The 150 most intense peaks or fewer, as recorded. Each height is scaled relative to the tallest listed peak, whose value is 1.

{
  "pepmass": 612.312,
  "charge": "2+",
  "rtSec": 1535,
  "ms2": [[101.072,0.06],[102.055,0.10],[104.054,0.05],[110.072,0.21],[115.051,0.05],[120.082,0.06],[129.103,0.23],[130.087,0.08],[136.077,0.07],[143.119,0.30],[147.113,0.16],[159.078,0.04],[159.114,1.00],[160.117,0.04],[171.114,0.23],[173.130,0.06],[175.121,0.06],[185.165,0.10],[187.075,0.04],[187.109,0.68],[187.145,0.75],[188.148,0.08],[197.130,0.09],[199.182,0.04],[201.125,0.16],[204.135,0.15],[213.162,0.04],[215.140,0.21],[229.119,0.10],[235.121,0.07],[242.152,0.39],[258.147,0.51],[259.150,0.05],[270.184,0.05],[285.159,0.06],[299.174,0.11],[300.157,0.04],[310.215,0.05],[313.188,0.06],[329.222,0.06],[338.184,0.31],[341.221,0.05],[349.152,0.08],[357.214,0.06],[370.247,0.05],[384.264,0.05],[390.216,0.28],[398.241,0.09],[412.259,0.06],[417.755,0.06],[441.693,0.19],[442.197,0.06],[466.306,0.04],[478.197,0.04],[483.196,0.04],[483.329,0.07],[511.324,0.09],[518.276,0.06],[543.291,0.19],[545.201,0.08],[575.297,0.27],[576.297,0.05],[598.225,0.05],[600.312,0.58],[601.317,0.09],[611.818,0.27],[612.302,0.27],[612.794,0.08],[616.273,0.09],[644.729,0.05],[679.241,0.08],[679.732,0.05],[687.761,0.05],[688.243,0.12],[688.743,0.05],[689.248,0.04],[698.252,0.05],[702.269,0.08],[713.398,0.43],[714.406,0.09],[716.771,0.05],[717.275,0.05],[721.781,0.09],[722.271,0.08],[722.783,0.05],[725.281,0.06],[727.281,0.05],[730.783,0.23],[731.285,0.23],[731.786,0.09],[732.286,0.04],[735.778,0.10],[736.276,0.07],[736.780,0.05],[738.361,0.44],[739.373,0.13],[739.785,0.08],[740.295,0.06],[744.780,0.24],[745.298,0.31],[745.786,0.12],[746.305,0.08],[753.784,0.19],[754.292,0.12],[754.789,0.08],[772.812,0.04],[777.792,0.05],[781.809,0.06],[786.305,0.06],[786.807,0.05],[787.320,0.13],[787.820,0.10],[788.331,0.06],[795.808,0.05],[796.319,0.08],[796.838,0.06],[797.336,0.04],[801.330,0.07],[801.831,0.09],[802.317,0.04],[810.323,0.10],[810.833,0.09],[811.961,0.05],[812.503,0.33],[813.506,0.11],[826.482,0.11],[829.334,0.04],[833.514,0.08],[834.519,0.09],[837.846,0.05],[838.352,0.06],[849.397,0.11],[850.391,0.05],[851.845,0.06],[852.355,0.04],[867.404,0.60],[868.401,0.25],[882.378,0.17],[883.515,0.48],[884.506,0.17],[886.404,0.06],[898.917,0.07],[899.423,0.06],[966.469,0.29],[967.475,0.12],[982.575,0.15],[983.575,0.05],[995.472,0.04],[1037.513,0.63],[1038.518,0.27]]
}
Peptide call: SVAVEYGQWGK (99%)
Mods: none; Elemental formula: C56H82N14O17; Bond coverage: 9 of 10; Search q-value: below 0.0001; Source protein: Peptidase M16 (C3Y92_12385, A0A4P6HLB9); Location: 253-263; Observed mass: 1222.609 Da
Assigned peaks: 147.113 = y1, 204.135 = y2, 390.216 = y3, 518.276 = y4, 575.297 = y5, 738.361 = y6, 867.404 = y7, 966.469 = y8, 1037.513 = y9, 187.109 = b2, 258.147 = b3, 357.214 = b4, 129.103 = y1-H2O, 130.087 = y1-NH3, 849.397 = y7-H2O, 159.114 = a2, 329.222 = a4, 270.184 = int. VAV, 300.157 = int. AVE, 349.152 = int. YGQ, 478.197 = int. EYGQ, 101.072 = Q immonium, 102.055 = E immonium, 136.077 = Y immonium, 160.117 = a2 isotope, 259.150 = b3 isotope, 576.297 = y5 isotope, 868.401 = y7 isotope, 967.475 = y8 isotope, 1038.518 = y9 isotope
Probable second peptide in the scan: GAIVGIIGPNGAGK [z=2] - 242.152 = b3, 341.221 = b4, 398.241 = b5, 511.324 = b6, 543.291 = y6, 600.312 = y7, 713.398 = y8, 826.482 = y9, 982.575 = y11

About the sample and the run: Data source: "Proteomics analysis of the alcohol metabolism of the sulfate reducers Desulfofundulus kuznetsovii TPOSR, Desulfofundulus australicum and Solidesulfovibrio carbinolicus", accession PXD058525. The protease used was trypsin. MS/MS on Orbitrap Exploris 480, fragmentation by HCD.